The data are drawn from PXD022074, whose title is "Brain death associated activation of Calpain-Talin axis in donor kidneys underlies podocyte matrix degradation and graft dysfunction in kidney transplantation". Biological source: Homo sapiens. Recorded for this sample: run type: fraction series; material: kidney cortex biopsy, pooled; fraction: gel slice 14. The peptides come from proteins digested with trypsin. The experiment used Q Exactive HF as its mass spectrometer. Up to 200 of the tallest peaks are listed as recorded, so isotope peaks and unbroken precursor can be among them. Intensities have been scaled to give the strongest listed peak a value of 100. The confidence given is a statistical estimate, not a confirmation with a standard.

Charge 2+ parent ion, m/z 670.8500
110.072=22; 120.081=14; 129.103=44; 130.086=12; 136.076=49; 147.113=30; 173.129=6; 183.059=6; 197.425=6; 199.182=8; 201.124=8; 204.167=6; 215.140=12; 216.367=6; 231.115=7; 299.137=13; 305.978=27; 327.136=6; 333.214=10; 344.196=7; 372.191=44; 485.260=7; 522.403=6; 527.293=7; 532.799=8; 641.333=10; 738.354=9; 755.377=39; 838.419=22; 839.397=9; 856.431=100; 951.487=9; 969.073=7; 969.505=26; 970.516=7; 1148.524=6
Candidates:
1) [Gln->pyro-Glu]-QFLLTNNGHSVK [99%]
Mods: cyclisation to pyroglutamate on the N-terminus
Molecular formula: C60H93N17O18
Explained intensity: 74%
Source protein: Carbonic anhydrase 12 (CA12, O43570)
Organism: Homo sapiens
Observed mass: 1339.685 Da
Order not shown by the fragments: Q1-L3, G8-H9, S10-V11
Fragment annotation:
- y8, 856.431
- b3, 372.191
- y1-H2O, 129.103
- y7, 755.377
- y1, 147.113
- y9, 969.505
- immonium H, 110.072
- y8-H2O, 838.419
- immonium F, 120.081
- y1-NH3, 130.086
- internal LT, 215.140
- y3, 333.214
- y6, 641.333
- y8-NH3, 839.397
- y7-NH3, 738.354
- y9-H2O, 951.487
- y10-H2O++, 532.799
- y5, 527.293
- y9 iso1, 970.516
- a3, 344.196
- y9++, 485.260
- a2, 231.115